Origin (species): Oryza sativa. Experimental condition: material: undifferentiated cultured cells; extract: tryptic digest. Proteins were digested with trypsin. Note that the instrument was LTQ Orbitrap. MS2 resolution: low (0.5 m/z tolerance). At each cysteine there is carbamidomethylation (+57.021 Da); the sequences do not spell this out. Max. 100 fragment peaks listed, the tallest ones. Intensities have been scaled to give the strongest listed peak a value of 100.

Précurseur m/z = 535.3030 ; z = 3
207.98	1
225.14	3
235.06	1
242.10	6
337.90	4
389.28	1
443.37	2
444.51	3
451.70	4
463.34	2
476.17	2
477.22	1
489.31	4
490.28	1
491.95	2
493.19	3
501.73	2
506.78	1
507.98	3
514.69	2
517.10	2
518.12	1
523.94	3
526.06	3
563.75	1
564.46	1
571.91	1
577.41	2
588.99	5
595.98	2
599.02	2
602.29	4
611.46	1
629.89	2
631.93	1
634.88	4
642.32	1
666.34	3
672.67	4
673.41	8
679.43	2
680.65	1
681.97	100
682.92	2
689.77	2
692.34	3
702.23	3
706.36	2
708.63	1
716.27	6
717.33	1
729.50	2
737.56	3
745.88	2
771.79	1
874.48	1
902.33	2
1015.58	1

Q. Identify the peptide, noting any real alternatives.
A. {"LQPHLIWNLDQVK": "almost certain"}

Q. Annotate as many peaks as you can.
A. 681.97 -> y11++; 242.10 -> b2+; 716.27 -> y6+; 489.31 -> y4+; 451.70 -> y7++; 602.29 -> y5+; 702.23 -> b6+; 501.73 -> b8++; 717.33 -> y6+ isotope; 490.28 -> y4+ isotope